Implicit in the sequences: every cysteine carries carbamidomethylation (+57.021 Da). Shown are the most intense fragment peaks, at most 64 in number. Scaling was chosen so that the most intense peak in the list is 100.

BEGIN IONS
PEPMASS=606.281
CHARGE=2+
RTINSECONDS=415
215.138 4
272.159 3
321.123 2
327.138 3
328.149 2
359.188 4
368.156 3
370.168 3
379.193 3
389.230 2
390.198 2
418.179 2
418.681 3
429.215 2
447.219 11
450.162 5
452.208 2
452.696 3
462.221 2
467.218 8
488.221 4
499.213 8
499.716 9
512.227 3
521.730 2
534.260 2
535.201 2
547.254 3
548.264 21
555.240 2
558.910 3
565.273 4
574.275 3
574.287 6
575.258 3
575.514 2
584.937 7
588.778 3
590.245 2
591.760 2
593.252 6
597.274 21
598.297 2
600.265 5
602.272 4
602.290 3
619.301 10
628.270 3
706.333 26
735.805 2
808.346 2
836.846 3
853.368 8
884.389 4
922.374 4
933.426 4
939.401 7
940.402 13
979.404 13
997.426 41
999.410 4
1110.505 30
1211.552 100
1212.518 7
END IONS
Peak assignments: b2 at 215.138 | b3 at 272.159 | b4 at 359.188 | y3 at 390.198 | y8-18^2+ at 418.179 | y4 at 447.219 | y10-64^2+ at 467.218 | y10^2+ at 499.213 | y10^2+ isotope at 499.716 | y5 at 548.264 | b6 at 593.252 | p-18^2+ at 597.274 | y6-17 at 602.272 | y6 at 619.301 | y7 at 706.333 | y8 at 853.368 | y10-64 at 933.426 | y9 at 940.402 | y10-18 at 979.404 | y10 at 997.426 | y11 at 1110.505 | p at 1211.552
Putative peptide: TLGSM(+15.99)SATGQDK (confidence 0.99)
Formula: C47H82N14O21S
Monoisotopic mass: 1210.5500 Da
Share of listed intensity explained: 72%
Bond coverage: 9 of 11
Protein match: Acetylornithine and succinylornithine aminotransferase (Amuc_0872, B2UQH0)
Organism: Akkermansia muciniphila
Observed mass: 1210.547 Da

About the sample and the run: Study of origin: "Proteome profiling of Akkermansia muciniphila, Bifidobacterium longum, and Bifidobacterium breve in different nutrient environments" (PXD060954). Material from Akkermansia muciniphila ATCC BAA-835 was analysed. Recorded for this sample: strain: ATCC BAA-835; treatment: monoculture; medium: BHI base medium; material: cell pellet; time: 24 h. Proteolysis was carried out with trypsin. The spectra were recorded on timsTOF Pro.